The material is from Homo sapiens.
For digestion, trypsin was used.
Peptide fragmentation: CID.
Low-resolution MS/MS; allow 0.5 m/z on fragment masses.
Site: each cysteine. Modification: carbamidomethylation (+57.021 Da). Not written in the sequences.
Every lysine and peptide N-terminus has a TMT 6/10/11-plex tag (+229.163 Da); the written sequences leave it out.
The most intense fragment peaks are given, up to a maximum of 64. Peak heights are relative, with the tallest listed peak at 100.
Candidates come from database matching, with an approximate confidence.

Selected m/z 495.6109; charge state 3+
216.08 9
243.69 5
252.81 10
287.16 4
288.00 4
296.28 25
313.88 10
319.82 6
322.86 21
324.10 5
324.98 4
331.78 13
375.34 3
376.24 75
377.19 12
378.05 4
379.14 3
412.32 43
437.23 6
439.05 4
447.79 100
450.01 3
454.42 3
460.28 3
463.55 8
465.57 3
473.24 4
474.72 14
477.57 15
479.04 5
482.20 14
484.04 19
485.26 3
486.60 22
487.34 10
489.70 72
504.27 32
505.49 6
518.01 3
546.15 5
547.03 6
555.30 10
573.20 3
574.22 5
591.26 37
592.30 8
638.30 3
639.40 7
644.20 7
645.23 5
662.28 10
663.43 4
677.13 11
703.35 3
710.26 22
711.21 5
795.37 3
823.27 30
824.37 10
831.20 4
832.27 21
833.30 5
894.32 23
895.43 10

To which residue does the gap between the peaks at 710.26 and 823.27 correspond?
The distance between the peaks is 113.01, which fits the residue mass of leucine or isoleucine (L/I), 113.08.

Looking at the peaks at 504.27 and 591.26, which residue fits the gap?
The distance between the peaks is 86.99, which fits the residue mass of serine (S), 87.03.

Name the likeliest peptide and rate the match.
  GMEYLASQK, probability 99%

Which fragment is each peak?
- 252.81: y2++
- 287.16: b1
- 296.28: y3++
- 322.86: y4-H2O++
- 331.78: y4++
- 376.24: y1
- 377.19: y1 isotope
- 412.32: b5++
- 447.79: b6++
- 482.20: b7-H2O++
- 489.70: prec-H2O+++
- 504.27: y2
- 555.30: b8++
- 574.22: y3-NH3
- 591.26: y3
- 592.30: y3 isotope
- 662.28: y4
- 663.43: y4 isotope
- 710.26: b4
- 711.21: b4 isotope
- 823.27: b5
- 824.37: b5 isotope
- 894.32: b6
- 895.43: b6 isotope

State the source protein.
Fibroblast growth factor receptor 3 (FGFR3, P22607), residues 604 to 612 (not unique: other genes encoding it, 1).

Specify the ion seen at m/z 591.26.
m/z: 591.26 | Ion: y3 | Description: the last 3 residues (SQK), charge 1+

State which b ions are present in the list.
b1, b4, b5, b6 and b8.